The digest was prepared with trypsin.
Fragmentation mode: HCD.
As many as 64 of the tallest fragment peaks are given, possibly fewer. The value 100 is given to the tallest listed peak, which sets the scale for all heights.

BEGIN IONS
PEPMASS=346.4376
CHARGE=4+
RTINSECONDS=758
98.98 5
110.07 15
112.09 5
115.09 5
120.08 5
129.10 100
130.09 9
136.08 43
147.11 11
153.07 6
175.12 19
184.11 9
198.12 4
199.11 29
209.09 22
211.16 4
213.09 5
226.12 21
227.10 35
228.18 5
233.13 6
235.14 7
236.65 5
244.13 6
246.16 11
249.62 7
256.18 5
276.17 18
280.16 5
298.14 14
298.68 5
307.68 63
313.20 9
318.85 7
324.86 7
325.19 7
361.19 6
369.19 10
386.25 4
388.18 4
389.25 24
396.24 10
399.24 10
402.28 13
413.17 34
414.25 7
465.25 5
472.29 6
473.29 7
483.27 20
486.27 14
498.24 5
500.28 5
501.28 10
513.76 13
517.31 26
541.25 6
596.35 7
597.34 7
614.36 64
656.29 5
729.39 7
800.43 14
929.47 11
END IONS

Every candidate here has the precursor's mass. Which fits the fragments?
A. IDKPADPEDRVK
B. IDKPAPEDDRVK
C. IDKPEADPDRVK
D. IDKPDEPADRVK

C, namely IDKPEADPDRVK. Matched b and y fragment ions: 6 for A, 5 for B, 9 for C and 5 for D.

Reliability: very strong, 99%
What each peak is:
m/z 112.09: immonium R-NH3
m/z 129.10: y1-H2O
m/z 130.09: y1-NH3
m/z 147.11: y1
m/z 298.14: internal PEA
m/z 298.68: y5-H2O^2
m/z 307.68: y5^2
m/z 369.19: internal PDR
m/z 402.28: y3
m/z 413.17: internal PEAD
m/z 500.28: y4-NH3
m/z 513.76: y9^2
m/z 517.31: y4
m/z 596.35: y5-H2O
m/z 614.36: y5
m/z 729.39: y6
m/z 800.43: y7
m/z 929.47: y8